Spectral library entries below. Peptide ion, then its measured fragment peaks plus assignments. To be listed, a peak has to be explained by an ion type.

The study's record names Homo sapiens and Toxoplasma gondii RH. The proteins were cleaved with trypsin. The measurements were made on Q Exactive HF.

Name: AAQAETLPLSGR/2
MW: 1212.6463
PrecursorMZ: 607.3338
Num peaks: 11
175.119 4 y1
271.141 4 b3
512.284 7 y5-17
527.285 7 y10-18(2+)
529.310 45 y5
642.395 11 y6
743.444 55 y7
854.470 5 y8-18
872.488 59 y8
943.524 100 y9
1071.575 7 y10
Confidence: near certain, 99%

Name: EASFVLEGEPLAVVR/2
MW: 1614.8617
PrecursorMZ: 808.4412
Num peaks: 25
120.081 1 imm. F
185.165 1 internal-VL-28
213.160 2 internal-VL
235.108 1 internal-SF
270.109 2 b3-18
288.118 2 b3
334.178 1 internal-SFV
383.230 1 y7-18(2+)
407.193 2 a4
417.177 5 b4-18
435.188 2 b4
506.264 2 a5
516.248 2 b5-18
534.257 2 b5
637.403 2 y6-17
654.431 24 y6
783.476 5 y7
822.481 2 y8-18
840.495 50 y8
951.526 5 y9-18
969.537 52 y9
1082.623 100 y10
1181.691 34 y11
1328.750 5 y12
1415.789 4 y13
Confidence: near certain, 99%

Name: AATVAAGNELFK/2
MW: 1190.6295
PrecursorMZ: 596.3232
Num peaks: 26
129.103 1 y1-18
147.113 1 y1
171.113 1 internal-VA
173.129 6 internal-TV-28
201.124 2 internal-TV
226.119 8 b3-18
244.130 5 b3
254.150 2 internal-ATV-18
272.161 2 internal-ATV
294.182 5 y2
301.114 2 internal-GNE
325.188 4 b4-18
343.197 1 b4
372.150 2 internal-AGNE
396.225 3 b5-18
407.266 4 y3
414.196 1 internal-GNEL
518.301 1 y4-18
536.311 3 y4
650.351 3 y5
707.372 28 y6
778.412 49 y7
832.422 3 y8-17
849.448 100 y8
948.509 16 y9
1049.559 3 y10
Confidence: near certain, 99%

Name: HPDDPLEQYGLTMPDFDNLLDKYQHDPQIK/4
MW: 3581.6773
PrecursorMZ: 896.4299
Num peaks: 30
136.076 2 imm. Y
402.681 3 b7(2+)
465.176 4 b4
475.185 3 internal-PDFD
485.310 28 y4
562.226 5 b5
576.751 3 b10(2+)
657.298 3 b6-18
667.295 3 internal-PDDPLE
675.311 19 b6
683.822 4 b12(2+)
696.016 7 y17(3+)
737.394 4 y6
776.355 4 a7
786.348 7 b7-18
804.349 17 b7
865.447 3 y7
932.409 44 b8
937.471 13 y15(2+)
994.994 7 y16(2+)
1028.522 13 y8
1034.511 9 y17-18(2+)
1043.517 100 y17(2+)
1095.492 13 b9
1109.040 21 y18(2+)
1152.493 37 b10
1156.612 15 y9
1159.564 16 y19(2+)
1271.627 16 y10
1348.616 20 b12-18
Confidence: near certain, 99%